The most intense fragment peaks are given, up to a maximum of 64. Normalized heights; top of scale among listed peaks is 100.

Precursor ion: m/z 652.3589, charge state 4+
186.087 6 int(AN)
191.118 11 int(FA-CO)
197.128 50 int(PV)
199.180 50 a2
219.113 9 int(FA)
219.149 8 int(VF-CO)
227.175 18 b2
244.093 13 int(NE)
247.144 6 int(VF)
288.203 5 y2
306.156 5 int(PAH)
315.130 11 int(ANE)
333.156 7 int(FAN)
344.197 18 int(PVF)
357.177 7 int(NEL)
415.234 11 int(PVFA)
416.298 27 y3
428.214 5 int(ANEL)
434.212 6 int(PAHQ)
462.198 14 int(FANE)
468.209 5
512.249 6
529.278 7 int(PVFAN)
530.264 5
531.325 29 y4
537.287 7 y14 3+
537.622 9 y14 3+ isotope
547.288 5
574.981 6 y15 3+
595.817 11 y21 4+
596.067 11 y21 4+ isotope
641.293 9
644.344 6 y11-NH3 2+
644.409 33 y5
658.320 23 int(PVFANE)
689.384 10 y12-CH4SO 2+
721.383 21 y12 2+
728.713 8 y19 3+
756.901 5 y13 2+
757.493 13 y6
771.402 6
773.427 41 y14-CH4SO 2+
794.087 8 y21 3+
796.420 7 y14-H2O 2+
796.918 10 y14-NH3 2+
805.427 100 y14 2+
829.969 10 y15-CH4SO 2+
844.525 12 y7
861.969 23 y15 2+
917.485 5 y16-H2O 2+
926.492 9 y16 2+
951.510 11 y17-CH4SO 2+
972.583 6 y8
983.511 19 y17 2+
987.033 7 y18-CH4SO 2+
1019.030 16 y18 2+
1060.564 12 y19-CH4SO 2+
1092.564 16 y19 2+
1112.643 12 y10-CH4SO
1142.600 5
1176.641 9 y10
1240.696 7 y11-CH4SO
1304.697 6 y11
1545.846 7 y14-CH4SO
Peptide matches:
1) LLPVFANELPAHQGM[+15.9949]QSLIDKIR, 99%
Molecular formula: C117H192N32O33S
Bonds covered: 18 of 22
Measured neutral mass: 2605.406 Da
Residues whose order the peaks leave open: P3-V4, G14-M15, I22-R23

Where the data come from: The sample was sourced from Chlorobaculum tepidum TLS. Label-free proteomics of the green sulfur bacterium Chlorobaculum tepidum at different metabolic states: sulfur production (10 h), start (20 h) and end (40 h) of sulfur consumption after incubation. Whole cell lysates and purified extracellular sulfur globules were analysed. Sample details: material: whole cell lysate; time: 40 hours post incubation. The peptides come from proteins digested with trypsin. MS/MS fragmentation: HCD.